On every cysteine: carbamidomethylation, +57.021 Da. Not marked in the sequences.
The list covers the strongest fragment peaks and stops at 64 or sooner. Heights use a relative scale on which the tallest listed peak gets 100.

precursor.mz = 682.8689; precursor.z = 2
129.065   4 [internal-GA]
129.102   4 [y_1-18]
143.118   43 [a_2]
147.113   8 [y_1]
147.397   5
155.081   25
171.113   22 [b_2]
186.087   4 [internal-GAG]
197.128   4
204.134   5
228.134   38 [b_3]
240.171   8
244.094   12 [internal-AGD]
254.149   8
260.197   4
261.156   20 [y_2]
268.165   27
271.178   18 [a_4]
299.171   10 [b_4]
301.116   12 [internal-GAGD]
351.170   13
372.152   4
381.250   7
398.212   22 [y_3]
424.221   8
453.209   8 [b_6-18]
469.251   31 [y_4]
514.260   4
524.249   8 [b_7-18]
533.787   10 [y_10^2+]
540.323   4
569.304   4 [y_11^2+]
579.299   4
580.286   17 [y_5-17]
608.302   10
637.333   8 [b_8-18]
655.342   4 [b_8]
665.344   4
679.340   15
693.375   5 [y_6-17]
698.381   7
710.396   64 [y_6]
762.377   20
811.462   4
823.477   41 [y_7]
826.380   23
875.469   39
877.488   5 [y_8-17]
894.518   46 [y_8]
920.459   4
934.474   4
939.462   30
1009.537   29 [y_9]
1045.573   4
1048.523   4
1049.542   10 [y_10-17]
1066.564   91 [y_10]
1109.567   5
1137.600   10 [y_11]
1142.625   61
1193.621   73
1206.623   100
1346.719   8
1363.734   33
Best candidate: GLGAGDALLQAHNK, high
Modified residues: none
Molecular formula: C58H97N19O19
Calculated mass: 1363.7208 Da
Intensity explained: 52%
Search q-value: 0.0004
Protein match: Aminopeptidase W07G4.4 (LOC113506144, A0A7E5WVD4)
Location: 434-447
Precursor neutral mass: 1363.723 Da
Order not shown by the fragments: G1-L2, L9-Q10

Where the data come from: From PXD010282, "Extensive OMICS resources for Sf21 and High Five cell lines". The study covers Spodoptera frugiperda and Trichoplusia ni. Recorded for this sample: strain: High Five; material: cells; extract: tryptic peptides, high pH reversed-phase prefractionated; method: MaxQuant Andromeda peak list, HCD FTMS. The protease used was trypsin. Peaks come from MaxQuant's processed lists, in which most multiply charged fragments are given as 1+.